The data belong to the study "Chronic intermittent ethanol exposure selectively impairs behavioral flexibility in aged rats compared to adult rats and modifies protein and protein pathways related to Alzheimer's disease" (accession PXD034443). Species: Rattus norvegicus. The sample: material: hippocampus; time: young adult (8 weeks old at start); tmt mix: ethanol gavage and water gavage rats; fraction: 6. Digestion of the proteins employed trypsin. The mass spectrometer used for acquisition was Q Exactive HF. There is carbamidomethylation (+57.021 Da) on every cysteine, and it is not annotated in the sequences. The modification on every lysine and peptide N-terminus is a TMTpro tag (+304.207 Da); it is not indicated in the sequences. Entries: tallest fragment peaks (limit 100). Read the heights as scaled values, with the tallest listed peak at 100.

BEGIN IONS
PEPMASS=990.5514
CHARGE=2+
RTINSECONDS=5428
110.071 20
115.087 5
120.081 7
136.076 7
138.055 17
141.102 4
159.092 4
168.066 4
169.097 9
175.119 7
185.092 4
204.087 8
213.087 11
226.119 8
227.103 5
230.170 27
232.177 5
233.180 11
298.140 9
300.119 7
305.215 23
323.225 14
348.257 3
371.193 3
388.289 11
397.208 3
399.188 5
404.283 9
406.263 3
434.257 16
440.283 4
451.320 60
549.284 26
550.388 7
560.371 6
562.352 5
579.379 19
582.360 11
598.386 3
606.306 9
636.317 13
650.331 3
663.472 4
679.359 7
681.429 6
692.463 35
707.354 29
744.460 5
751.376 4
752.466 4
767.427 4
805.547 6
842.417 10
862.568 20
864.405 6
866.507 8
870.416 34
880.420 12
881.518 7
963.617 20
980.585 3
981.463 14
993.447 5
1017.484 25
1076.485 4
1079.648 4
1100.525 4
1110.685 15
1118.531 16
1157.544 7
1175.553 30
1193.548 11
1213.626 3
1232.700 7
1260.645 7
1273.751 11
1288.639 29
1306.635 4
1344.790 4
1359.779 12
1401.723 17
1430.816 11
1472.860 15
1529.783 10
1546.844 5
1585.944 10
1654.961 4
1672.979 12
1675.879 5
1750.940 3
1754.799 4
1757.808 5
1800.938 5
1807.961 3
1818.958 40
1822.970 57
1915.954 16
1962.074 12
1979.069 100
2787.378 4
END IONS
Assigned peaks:
ion	m/z
y1	451.320
y2	579.379
y3	692.463
y4	805.547
y5	862.568
y6	963.617
y7	1110.685
y8	1273.751
y9	1344.790
y11	1546.844
b1	434.257
b2	549.284
b3	636.317
b4	707.354
b5	870.416
b6	1017.484
b7	1118.531
b8	1175.553
b9	1288.639
b10	1401.723
b11	1529.783
y2-NH3	562.352
b7-H2O	1100.525
b8-H2O	1157.544
a1	406.263
a4	679.359
a5	842.417
a9	1260.645
imm(F)	120.081
imm(Y)	136.076
whole tag	305.215
Peptide: EDSAYFTGILQK (0.99)
Modifications: only the fixed ones
Theoretical neutral mass: 1979.0861 Da
Intensity explained: 43%
Precursor neutral mass: 1979.088 Da